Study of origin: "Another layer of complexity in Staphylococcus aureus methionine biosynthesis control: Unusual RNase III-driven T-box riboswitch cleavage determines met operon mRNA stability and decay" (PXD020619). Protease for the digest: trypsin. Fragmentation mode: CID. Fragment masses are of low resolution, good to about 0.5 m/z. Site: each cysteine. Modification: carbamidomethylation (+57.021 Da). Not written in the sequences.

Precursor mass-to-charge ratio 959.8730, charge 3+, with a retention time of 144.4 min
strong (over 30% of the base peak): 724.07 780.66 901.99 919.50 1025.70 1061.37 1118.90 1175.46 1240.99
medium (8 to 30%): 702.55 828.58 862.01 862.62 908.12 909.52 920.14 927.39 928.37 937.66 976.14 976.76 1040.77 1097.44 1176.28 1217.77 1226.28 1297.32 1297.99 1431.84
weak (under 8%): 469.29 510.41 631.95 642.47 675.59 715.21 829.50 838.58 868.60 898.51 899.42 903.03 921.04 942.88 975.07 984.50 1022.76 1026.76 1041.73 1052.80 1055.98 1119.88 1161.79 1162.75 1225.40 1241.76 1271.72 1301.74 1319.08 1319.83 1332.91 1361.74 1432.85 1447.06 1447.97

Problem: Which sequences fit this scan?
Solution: GVQLMLDAVIDYLPSPLDVK(+8)PIIGHR(+10)
Est. probability: 0.99

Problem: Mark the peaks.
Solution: y6 702.55; y7 +K(+8) 838.58; y8 +V 937.66; y9 +D 1052.80; y11²⁺ +PL 631.95; y12²⁺ +S 675.59; y13 +P 1447.06; y13²⁺ 724.07; y14²⁺ +L 780.66; y15²⁺ +Y 862.01; y16²⁺ +D 919.50; y17²⁺ +I 976.14; y18²⁺ +V 1025.70; y19²⁺ +A 1061.37; y20²⁺ +D 1118.90; y21²⁺ +L 1175.46; y22²⁺ +M 1240.99; y23²⁺ +L 1297.32; y24³⁺ +Q 908.12; b6 642.47; b8 +DA 828.58; b10 +VI 1040.77; b13 +DYL 1431.84; y12-NH3 1332.91; b9-H2O 909.52; b10-H2O 1022.76; b12-NH3 1301.74; b8 13C 829.50; b10 13C 1041.73; b13 13C 1432.85; y13 13C 1447.97